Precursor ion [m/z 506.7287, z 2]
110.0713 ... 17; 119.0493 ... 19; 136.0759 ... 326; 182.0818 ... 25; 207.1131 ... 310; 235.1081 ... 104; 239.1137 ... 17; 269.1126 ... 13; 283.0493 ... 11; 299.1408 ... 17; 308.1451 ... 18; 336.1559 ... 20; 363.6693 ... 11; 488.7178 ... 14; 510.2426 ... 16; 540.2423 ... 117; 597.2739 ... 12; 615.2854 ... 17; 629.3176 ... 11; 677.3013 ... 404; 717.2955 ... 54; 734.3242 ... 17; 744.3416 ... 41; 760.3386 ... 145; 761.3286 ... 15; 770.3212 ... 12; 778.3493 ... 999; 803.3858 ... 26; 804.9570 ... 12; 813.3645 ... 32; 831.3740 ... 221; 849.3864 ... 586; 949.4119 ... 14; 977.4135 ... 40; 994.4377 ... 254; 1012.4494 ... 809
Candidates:
  YATHRDSY (confident)
Mass error: +1.8 ppm; Bonds covered: 7 of 7; From protein: Proteasome subunit beta type-8 (PSMB8, P28062); Precursor neutral mass: 1011.443 Da; Order not fixed by the main ion series: none
Fragment assignments: 110.0713 = imm. H, 136.0759 = imm. Y, 182.0818 = y1, 207.1131 = a2, 235.1081 = b2, 239.1137 = internal TH, 269.1126 = y2, 336.1559 = b3, 363.6693 = b6-H2O++, 510.2426 = internal THRD, 540.2423 = y4, 629.3176 = b5, 677.3013 = y5, 744.3416 = b6, 760.3386 = y6-H2O, 761.3286 = y6-NH3, 778.3493 = y6, 803.3858 = a7, 813.3645 = b7-H2O, 831.3740 = b7, 849.3864 = y7, 1012.4494 = precursor

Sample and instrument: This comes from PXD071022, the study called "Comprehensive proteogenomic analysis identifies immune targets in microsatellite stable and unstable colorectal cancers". The sample derives from Homo sapiens. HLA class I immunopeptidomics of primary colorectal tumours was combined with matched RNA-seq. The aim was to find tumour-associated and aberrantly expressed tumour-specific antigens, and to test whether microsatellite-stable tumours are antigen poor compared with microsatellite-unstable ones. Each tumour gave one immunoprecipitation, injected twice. Recorded for this sample: material: primary tumor tissue (colon); clinical group: colorectal signet ring cell carcinoma; extract: HLA class I peptides (W6/32 immunoprecipitation). Was there a digestion step? No, the peptides were measured without protease treatment. Note that the instrument was Orbitrap Ascend.